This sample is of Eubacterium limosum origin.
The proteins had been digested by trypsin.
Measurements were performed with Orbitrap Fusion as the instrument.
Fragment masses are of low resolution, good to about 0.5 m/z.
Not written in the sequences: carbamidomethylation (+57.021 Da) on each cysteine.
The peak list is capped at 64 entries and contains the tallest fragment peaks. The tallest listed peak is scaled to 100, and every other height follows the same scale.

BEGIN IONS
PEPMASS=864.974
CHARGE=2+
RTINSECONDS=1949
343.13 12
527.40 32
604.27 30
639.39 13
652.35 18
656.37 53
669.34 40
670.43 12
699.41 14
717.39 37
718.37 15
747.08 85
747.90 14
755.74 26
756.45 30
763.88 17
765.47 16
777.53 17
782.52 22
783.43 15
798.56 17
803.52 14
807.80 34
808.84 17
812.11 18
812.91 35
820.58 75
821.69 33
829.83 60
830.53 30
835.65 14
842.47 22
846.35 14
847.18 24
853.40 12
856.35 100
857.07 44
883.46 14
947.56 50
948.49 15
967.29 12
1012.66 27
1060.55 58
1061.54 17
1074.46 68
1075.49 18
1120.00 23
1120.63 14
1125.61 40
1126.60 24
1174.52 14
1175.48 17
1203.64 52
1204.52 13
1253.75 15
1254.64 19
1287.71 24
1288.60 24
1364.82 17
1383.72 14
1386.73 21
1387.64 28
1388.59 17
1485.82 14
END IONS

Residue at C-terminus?
A = alanine.

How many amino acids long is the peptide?
Peptide length = 15 residues.

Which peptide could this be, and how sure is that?
DKVVNILTELKEQEA
P(correct): 0.99

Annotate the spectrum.
b3 343.13
y5 604.27
b6-NH3 652.35
b6 669.34
b6 isotope 670.43
y6-H2O 699.41
y6 717.39
y6 isotope 718.37
b7-NH3 765.47
b7 782.52
y14++ 807.80
b14++ 820.58
y7 846.35
precursor-H2O++ 856.35
b8 883.46
y8 947.56
y8 isotope 948.49
b9 1012.66
y9 1060.55
y9 isotope 1061.54
b10 1125.61
b10 isotope 1126.60
b11 1253.75
y11 1287.71
y11 isotope 1288.60
b12-H2O 1364.82
y12 1386.73
y13 1485.82

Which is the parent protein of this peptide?
NADH-quinone oxidoreductase subunit NuoE (nuoE, A0ABT5ULJ0), residues 158 to 172; it is shared, with other genes numbering 2.

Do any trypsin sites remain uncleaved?
Total missed: 2 (after K2 and K11).

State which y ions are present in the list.
y5, y6, y7, y8, y9, y11, y12, y13 and y14.

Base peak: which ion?
m/z 856.35 represents precursor-H2O++, namely the whole peptide after loss of water.